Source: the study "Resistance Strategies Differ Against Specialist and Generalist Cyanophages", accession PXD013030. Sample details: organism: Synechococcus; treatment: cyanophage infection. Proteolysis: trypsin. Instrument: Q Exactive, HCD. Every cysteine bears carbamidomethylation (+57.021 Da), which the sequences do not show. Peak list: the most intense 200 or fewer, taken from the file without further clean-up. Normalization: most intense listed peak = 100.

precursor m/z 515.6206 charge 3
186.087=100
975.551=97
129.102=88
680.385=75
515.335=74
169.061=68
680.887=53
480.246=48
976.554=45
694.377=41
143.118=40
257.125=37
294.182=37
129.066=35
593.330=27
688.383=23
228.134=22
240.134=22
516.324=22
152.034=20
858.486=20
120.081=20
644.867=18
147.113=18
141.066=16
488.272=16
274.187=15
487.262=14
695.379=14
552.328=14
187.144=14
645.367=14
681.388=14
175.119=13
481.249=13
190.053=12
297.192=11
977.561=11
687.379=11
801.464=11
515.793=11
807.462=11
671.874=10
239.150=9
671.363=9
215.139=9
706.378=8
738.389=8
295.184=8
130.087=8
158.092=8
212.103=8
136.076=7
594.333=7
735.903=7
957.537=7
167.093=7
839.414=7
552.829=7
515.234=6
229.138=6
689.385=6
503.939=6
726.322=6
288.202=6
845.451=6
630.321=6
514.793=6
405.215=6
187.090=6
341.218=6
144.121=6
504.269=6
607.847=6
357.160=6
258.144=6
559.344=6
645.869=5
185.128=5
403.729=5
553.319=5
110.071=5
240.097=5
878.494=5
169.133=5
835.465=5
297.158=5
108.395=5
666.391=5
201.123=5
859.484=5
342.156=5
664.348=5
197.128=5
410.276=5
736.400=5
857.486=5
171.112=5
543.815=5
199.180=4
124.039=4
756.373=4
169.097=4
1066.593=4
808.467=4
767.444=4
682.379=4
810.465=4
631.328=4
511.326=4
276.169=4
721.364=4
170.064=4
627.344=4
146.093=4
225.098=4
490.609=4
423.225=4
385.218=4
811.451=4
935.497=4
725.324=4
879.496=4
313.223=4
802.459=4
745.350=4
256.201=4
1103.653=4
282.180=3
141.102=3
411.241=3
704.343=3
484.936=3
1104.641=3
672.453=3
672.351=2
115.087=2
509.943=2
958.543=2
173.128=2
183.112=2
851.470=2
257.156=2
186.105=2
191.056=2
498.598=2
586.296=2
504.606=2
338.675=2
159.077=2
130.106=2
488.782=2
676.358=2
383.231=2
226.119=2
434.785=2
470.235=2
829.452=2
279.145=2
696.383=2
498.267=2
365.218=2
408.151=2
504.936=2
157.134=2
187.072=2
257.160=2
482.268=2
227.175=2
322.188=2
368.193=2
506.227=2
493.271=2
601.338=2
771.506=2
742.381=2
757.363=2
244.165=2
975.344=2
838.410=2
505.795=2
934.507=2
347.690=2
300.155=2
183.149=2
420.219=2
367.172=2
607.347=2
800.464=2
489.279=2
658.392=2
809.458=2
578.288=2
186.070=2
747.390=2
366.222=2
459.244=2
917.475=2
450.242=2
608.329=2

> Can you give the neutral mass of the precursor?
Computed: 1543.840 Da. Method: (m/z − 1.00728) × 3.

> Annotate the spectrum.
120.081 -> imm F, 129.066 -> int. AG, 129.102 -> y1-H2O, 130.087 -> y1-NH3, 130.106 -> y1-H2O isotope, 141.102 -> int. PA-CO, 143.118 -> int. IG-CO, 144.121 -> int. IG-CO isotope, 147.113 -> y1, 157.134 -> int. AL-CO, 158.092 -> a2, 159.077 -> int. GE-CO, 169.061 -> b2-NH3, 169.097 -> int. PA, 170.064 -> b2-NH3 isotope, 171.112 -> int. IG, 185.128 -> int. AL, 186.087 -> b2, 187.072 -> int. GE, 187.090 -> b2 isotope, 187.144 -> int. LT-CO, 197.128 -> int. LT-H2O, 215.139 -> int. LT, 240.097 -> b3-NH3, 257.125 -> b3, 257.160 -> int. QK, 276.169 -> y2-H2O, 282.180 -> int. PAL, 294.182 -> y2, 295.184 -> y2 isotope, 297.192 -> int. KPA, 300.155 -> int. IGE, 347.690 -> y6²⁺, 383.231 -> int. PALT, 385.218 -> int. AGQK, 405.215 -> y3-H2O, 410.276 -> int. KPAL, 423.225 -> y3, 480.246 -> y4, 481.249 -> y4 isotope, 509.943 -> parent-NH3³⁺, 543.815 -> y10-NH3²⁺, 552.328 -> y10²⁺, 552.829 -> y10²⁺ isotope, 593.330 -> y5, 594.333 -> y5 isotope, 607.347 -> y11-H2O²⁺, 607.847 -> y11-NH3²⁺, 644.867 -> y12²⁺, 645.367 -> y12²⁺ isotope, 645.869 -> y12²⁺ 2nd isotope, 671.874 -> y13-NH3²⁺, 680.385 -> y13²⁺, 680.887 -> y13²⁺ isotope, 681.388 -> y13²⁺ 2nd isotope, 694.377 -> y6, 695.379 -> y6 isotope, 696.383 -> y6 2nd isotope, 721.364 -> b8-NH3, 735.903 -> y14-NH3²⁺, 736.400 -> y14-NH3²⁺ isotope, 738.389 -> b8, 807.462 -> y7, 808.467 -> y7 isotope, 851.470 -> b9, 878.494 -> y8, 879.496 -> y8 isotope, 934.507 -> b10-H2O, 935.497 -> b10-NH3, 957.537 -> y9-H2O, 958.543 -> y9-H2O isotope, 975.551 -> y9, 976.554 -> y9 isotope, 977.561 -> y9 2nd isotope, 1103.653 -> y10

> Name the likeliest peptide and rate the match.
GQAGQKPALTIGEFK
P(correct): 99%

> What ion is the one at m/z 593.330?
For m/z 593.330, the assignment is y5: the last 5 residues (IGEFK), charge 1+.

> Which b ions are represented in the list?
b2, b3, b8 and b9.